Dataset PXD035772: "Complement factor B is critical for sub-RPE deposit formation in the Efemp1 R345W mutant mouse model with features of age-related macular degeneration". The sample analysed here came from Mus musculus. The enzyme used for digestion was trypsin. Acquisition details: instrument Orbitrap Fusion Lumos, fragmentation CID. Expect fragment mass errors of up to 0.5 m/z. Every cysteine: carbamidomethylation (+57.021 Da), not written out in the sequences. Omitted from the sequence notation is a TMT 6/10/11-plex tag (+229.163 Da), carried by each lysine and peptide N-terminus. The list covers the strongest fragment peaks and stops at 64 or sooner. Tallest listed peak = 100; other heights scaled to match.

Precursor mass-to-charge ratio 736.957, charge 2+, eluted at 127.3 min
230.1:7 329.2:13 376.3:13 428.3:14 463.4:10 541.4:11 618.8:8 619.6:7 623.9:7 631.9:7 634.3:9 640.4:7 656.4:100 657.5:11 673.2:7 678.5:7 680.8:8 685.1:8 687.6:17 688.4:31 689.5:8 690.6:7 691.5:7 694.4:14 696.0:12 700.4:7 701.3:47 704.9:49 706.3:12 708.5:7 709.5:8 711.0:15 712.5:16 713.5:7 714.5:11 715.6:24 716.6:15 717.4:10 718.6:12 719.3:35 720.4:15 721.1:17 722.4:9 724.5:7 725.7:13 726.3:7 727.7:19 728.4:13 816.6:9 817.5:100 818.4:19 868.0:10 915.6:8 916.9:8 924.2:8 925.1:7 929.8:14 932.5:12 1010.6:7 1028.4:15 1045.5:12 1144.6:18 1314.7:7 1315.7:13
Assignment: VVLDPTGVSK
Match probability: 99%
Formula: C61[13C]8H119N13[15N]2O19; Monoisotopic mass: 1471.9016 Da; Cleavages seen: 7 of 9; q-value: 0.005; Source protein: tRNA selenocysteine 1-associated protein 1 (Trnau1ap, Q80VC6); Species: Mus musculus; Measured neutral mass: 1471.899 Da
Annotated peaks: {"329.2": "b1", "376.3": "y1", "428.3": "b2", "463.4": "y2", "541.4": "b3", "656.4": "b4", "657.5": "b4 13C", "720.4": "y5", "817.5": "y6", "818.4": "y6 13C", "915.6": "y7-NH3", "932.5": "y7", "1010.6": "b8", "1045.5": "y8", "1144.6": "y9"}